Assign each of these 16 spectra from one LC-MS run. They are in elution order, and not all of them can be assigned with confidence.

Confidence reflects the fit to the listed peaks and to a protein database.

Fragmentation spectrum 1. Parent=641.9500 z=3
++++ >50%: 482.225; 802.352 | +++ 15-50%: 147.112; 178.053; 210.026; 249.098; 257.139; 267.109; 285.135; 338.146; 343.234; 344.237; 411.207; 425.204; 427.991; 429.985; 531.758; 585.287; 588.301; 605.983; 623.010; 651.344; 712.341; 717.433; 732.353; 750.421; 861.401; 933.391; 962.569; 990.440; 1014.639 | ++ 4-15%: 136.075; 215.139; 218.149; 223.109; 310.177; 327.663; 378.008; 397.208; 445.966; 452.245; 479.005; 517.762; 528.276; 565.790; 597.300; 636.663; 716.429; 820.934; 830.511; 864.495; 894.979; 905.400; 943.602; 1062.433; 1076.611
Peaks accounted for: b(7)+ = 802.352, y(7)+ = 861.401, y(6)+ = 732.353, y(8)+ = 990.440, b(8)+ = 933.391, y(5)+ = 585.287, y(1)+ = 147.112, b(9)+ = 1062.433, y(2)+ = 310.177, y(3)+ = 397.208, a(8)+ = 905.400, b(4)+ = 528.276, Y immonium = 136.075
Suggested sequence: RIEEC(+57.02)GGMEEFTSSYK picked at isotope +1, near certain
Calculated monoisotopic mass: 1921.8186 Da
Observed mass: 1922.828 Da (M+1 peak)

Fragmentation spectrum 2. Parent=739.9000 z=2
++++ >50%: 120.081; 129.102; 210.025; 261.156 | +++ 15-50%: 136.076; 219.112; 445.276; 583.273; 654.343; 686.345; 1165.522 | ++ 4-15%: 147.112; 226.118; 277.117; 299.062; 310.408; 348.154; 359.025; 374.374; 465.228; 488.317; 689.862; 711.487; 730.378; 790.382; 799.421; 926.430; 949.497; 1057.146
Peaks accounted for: y(1)-H2O+ = 129.102, F immonium = 120.081, y(2)+ = 261.156, y(4)+ = 445.276, y(11)++ = 654.343, y(1)+ = 147.112, y(8)+ = 949.497, y(12)++ = 689.862
Suggested sequence: VATEKDFLEAINK picked at isotope +1, near certain
Calculated monoisotopic mass: 1476.7824 Da
Observed mass: 1477.785 Da (M+1 peak)

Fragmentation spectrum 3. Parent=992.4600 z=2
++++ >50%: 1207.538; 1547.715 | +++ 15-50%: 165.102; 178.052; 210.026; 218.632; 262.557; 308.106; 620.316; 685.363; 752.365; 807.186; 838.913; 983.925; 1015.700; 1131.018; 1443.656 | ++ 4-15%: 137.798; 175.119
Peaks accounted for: y(14)+ = 1547.715, y(10)+ = 1207.538, b(2)+ = 308.106, y(6)+ = 752.365
Suggested sequence: FC(+57.02)KPGSVPGWDYPDMVK picked at isotope +1, very likely
Calculated monoisotopic mass: 1981.9066 Da
Observed mass: 1982.905 Da (M+1 peak)

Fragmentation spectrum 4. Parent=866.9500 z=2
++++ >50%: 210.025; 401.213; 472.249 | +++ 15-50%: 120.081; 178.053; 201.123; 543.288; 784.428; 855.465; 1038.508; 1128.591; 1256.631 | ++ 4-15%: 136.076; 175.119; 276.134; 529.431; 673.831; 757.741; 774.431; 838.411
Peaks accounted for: y(3)+ = 401.213, y(4)+ = 472.249, y(8)+ = 855.465, F immonium = 120.081, y(11)+ = 1256.631, y(7)+ = 784.428, y(5)+ = 543.288, b(2)+ = 201.123, y(1)+ = 175.119, int. FQ = 276.134
Suggested sequence: SLFQQC(+57.02)IAQIAAPER picked at isotope +1, near certain
Calculated monoisotopic mass: 1730.8774 Da
Observed mass: 1731.885 Da (M+1 peak)

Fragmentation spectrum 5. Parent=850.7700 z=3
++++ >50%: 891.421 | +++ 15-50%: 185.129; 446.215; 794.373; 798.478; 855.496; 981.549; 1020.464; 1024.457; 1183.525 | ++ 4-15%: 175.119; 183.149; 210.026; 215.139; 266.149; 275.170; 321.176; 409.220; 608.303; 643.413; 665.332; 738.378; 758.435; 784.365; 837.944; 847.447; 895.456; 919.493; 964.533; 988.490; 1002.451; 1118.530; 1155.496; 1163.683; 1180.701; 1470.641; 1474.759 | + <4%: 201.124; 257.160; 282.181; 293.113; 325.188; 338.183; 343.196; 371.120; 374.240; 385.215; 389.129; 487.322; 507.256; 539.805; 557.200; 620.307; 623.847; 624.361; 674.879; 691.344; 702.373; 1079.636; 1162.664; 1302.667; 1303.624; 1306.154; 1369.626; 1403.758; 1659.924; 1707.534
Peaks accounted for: y(8)+ = 891.421, y(10)+ = 1183.525, y(8)++ = 446.215, int. IA = 185.129, y(9)+ = 1020.464, y(7)+ = 794.373, b(8)+ = 798.478, b(12)+ = 1180.701, y(5)+ = 608.303, y(9)-H2O+ = 1002.451, y(12)+ = 1470.641, int. IT = 215.139, y(3)+ = 321.176, b(12)-NH3+ = 1163.683, b(11)+ = 1079.636, y(4)+ = 507.256, y(11)+ = 1369.626, b(12)-H2O+ = 1162.664, int. YE = 293.113, int. API = 282.181, b(3)-H2O+ = 325.188, b(3)+ = 343.196, b(13)-H2O++ = 674.879
Suggested sequence: VKDIITGAPIATWYEPGETWSSK picked at isotope +1, near certain
Calculated monoisotopic mass: 2548.2850 Da
Observed mass: 2549.288 Da (M+1 peak)

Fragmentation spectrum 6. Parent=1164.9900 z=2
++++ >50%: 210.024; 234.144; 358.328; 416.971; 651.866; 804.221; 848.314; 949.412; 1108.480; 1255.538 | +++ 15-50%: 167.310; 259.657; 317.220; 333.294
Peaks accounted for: y(9)+ = 1108.480, y(10)+ = 1255.538, y(2)+ = 234.144
Suggested sequence: FSNDNQFGYFC(+57.02)WNEDAVSK picked at isotope +1, toss-up
Observed mass: 2327.965 Da (M+1 peak)

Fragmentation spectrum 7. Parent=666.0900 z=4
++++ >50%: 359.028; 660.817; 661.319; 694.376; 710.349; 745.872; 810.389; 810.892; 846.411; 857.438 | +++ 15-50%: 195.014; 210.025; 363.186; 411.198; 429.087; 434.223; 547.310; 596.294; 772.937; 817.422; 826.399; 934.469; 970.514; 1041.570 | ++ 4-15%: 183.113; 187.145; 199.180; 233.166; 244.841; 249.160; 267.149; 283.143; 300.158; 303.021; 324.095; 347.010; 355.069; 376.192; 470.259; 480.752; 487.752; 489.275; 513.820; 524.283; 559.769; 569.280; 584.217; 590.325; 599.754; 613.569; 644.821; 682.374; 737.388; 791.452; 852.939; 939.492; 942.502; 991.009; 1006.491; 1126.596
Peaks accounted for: b(13)++ isotope = 661.319, b(13)++ = 660.817, y(7)+ = 857.438, b(16)++ isotope = 810.892, b(14)++ = 710.349, b(16)++ = 810.389, b(15)++ = 745.872, y(6)+ = 694.376, y(8)+ = 970.514, y(3)+ = 363.186, y(4)+ = 434.223, y(5)+ = 547.310, b(12)++ = 596.294, b(8)-NH3+ = 817.422, b(4)+ = 411.198, y(9)+ = 1041.570, b(10)+ = 1006.491, b(5)+ = 524.283
Suggested sequence: TTHALGRPGDANEVAEAIYFLASEK picked at isotope +1, near certain
Calculated monoisotopic mass: 2659.3242 Da
Observed mass: 2660.331 Da (M+1 peak)

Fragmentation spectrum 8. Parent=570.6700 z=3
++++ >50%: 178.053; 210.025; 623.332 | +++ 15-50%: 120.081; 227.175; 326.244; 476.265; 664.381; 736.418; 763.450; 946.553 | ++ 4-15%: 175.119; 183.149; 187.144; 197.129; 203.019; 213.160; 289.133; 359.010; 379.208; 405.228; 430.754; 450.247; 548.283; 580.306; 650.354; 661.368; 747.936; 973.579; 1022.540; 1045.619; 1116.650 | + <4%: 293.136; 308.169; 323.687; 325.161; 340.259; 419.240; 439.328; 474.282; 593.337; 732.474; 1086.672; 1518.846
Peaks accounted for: y(5)+ = 623.332, y(4)+ = 476.265, y(8)+ = 946.553, F immonium = 120.081, b(8)+ = 763.450, y(6)+ = 736.418, int. LL = 227.175, b(7)+ = 664.381, y(3)+ = 405.228, b(10)+ = 973.579, int. AVAH = 379.208, y(1)+ = 175.119, y(9)+ = 1045.619, a(2)+ = 187.144, y(10)+ = 1116.650, b(2)-H2O+ = 197.129, y(2)-NH3+ = 289.133, b(9)++ = 430.754, y(14)++ = 747.936, int. VAH = 308.169, b(6)+ = 593.337, b(7)-H2O++ = 323.687, b(11)+ = 1086.672
Suggested sequence: LTAVAHAVPLLFAVMR picked at isotope +1, near certain
Calculated monoisotopic mass: 1707.9858 Da
Observed mass: 1708.988 Da (M+1 peak)

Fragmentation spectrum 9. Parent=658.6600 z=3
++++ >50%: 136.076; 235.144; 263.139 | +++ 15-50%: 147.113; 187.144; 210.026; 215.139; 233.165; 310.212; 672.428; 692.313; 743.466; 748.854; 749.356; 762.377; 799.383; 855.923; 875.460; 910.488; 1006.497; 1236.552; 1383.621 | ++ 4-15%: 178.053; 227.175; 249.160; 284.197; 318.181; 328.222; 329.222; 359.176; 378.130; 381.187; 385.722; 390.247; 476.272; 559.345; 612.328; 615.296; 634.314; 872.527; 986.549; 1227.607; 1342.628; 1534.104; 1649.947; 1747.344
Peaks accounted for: a(2)+ = 235.144, Y immonium = 136.076, b(2)+ = 263.139, y(14)++ = 855.923, y(11)++ = 692.313, int. LT = 215.139, y(12)++ isotope = 749.356, int. LT-CO = 187.144, y(13)++ = 799.383, y(6)+ = 762.377, y(11)+ = 1383.621, y(12)++ = 748.854, y(8)+ = 1006.497, int. LTL-H2O = 310.212, y(10)+ = 1236.552, y(7)+ = 875.460, y(5)+ = 634.314, int. FDD = 378.130, y(3)+ = 390.247, int. LTL = 328.222
Suggested sequence: YVLTLFDDMLQEDKSR picked at isotope +1, near certain
Calculated monoisotopic mass: 1971.9612 Da
Observed mass: 1972.958 Da (M+1 peak)

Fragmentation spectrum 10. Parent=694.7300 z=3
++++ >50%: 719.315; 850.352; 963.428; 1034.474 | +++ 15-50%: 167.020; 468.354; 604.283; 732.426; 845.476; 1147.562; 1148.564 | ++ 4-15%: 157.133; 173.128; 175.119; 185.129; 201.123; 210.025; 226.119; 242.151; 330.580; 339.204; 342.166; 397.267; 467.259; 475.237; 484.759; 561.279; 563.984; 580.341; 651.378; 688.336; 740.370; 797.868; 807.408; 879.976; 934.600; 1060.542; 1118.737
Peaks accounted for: y(6)+ = 850.352, y(5)+ = 719.315, y(7)+ = 963.428, y(8)+ = 1034.474, y(4)+ = 604.283, b(4)+ = 468.354, y(9)+ isotope = 1148.564, y(9)+ = 1147.562, y(1)+ = 175.119, int. PQLQLA = 651.378, b(8)+ = 934.600, int. PQ = 226.119, int. PQLQL = 580.341, int. PQLQ = 467.259, y(3)+ = 475.237, b(10)+ = 1118.737, int. LA = 185.129, y(13)++ = 807.408, int. LPQ = 339.204, int. LA-CO = 157.133, int. QL = 242.151
Suggested sequence: KLLLPQLQLALMDENWR picked at isotope +1, near certain
Calculated monoisotopic mass: 2080.1503 Da
Observed mass: 2081.168 Da (M+1 peak)

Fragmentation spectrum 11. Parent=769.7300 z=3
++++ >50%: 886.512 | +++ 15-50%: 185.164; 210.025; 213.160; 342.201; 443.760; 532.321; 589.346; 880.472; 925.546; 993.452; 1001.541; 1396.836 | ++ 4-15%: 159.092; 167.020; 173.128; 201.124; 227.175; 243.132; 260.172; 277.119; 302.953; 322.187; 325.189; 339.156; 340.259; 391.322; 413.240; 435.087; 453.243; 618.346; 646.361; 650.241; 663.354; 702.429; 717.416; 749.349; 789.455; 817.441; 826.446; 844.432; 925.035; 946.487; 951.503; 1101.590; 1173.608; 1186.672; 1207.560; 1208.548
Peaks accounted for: y(8)+ = 886.512, int. EIV = 342.201, y(5)+ = 589.346, y(9)+ = 1001.541, y(8)++ = 443.760, y(4)+ = 532.321, y(7)+ = 789.455, y(6)+ = 702.429, b(7)+ = 749.349, y(2)+ = 322.187
Suggested sequence: GANYTEIVGIDTADPSLGPIFR picked at isotope +1, very likely
Calculated monoisotopic mass: 2305.1590 Da
Observed mass: 2306.168 Da (M+1 peak)

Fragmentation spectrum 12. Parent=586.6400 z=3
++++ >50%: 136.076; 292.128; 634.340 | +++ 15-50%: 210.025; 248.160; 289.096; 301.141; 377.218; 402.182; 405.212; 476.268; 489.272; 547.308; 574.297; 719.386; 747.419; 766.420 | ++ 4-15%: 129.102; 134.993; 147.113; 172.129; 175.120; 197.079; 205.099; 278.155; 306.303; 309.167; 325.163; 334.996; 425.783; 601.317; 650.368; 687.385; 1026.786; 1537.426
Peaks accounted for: y(6)+ = 634.340, Y immonium = 136.076, b(3)+ = 292.128, y(2)+ = 248.160, y(7)+ = 747.419, y(5)+ = 547.308, a(4)+ = 377.218, y(4)+ = 476.268, b(4)+ = 405.212, y(1)-H2O+ = 129.102, y(1)+ = 147.113
Suggested sequence: GAYLITEDFLSAIDTK picked at isotope +1, near certain
Calculated monoisotopic mass: 1755.8931 Da
Observed mass: 1756.898 Da (M+1 peak)

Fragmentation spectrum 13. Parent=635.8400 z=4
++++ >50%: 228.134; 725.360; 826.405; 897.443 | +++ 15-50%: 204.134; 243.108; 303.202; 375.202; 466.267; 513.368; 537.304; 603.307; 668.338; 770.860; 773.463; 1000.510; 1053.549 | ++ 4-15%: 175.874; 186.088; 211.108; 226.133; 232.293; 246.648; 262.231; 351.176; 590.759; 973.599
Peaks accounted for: y(7)+ = 725.360, y(9)+ = 897.443, b(2)+ = 228.134, y(8)+ = 826.405, y(5)+ = 537.304, b(3)+ = 375.202, y(2)+ = 204.134, y(4)+ = 466.267, y(11)+ = 1053.549, y(6)+ = 668.338, b(5)+ = 603.307, y(3)+ = 303.202, b(10)-H2O+ = 1000.510, int. GQG = 243.108, b(2)-NH3+ = 211.108, int. GQ = 186.088
Suggested sequence: LNFIDVATGSLGQGLGVATGMAYVGK picked at isotope +1, very likely
Calculated monoisotopic mass: 2538.3152 Da
Observed mass: 2539.331 Da (M+1 peak)

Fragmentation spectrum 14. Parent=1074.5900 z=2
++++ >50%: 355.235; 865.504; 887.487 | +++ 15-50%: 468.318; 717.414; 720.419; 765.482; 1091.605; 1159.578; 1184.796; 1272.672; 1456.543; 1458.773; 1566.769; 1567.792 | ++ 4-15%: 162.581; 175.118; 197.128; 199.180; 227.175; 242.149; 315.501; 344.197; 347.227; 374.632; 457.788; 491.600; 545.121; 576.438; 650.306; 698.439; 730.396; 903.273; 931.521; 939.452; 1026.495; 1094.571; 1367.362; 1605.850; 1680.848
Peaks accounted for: b(3)+ = 355.235, b(4)+ = 468.318, y(10)+ = 1091.605, y(7)+ = 717.414, y(14)+ = 1566.769, b(2)+ = 227.175, a(2)+ = 199.180, y(3)+ = 347.227, int. IGA = 242.149
Suggested sequence: LIQLISDSWFNIGALETVK picked at isotope +1, very likely
Calculated monoisotopic mass: 2146.1674 Da
Observed mass: 2147.165 Da (M+1 peak)

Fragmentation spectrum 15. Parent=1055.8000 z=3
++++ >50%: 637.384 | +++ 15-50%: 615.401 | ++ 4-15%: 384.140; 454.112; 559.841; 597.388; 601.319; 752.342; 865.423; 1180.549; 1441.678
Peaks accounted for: y(7)+ = 865.423, y(12)+ = 1441.678, y(6)+ = 752.342, y(10)+ = 1180.549
Suggested sequence: C(+57.02)DLTEDEKELC(+57.02)SATANFDSIISMLMDR picked at isotope +1, toss-up
Observed mass: 3164.378 Da (M+1 peak)

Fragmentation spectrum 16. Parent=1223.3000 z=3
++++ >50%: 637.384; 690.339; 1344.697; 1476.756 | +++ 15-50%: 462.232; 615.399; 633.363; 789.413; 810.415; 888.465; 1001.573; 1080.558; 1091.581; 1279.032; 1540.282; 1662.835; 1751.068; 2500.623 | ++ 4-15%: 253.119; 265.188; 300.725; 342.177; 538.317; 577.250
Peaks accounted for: y(13)+ = 1344.697, y(6)+ = 690.339, y(7)+ = 789.413, y(8)+ = 888.465, y(9)+ = 1001.573, y(4)+ = 462.232, y(5)+ = 577.250, int. VAGN = 342.177
Suggested sequence: NVASVAGNIATASPISDLNPIWMASNALVVLDSEAR picked at isotope +1, toss-up / NVASVAGN(+0.98)IATASPISDLNPIWMASNALVVLDSEAR, long shot / NVASVAGNIATASPISDLN(+0.98)PIWMASNALVVLDSEAR, long shot
Observed mass: 3666.878 Da (M+1 peak)

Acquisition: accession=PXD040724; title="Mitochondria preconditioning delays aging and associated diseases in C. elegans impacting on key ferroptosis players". Sample from Caenorhabditis elegans. Conditions of this sample: material: whole worms; extract: tryptic digest of worm lysate. The protease used was trypsin. Source instrument: Q Exactive.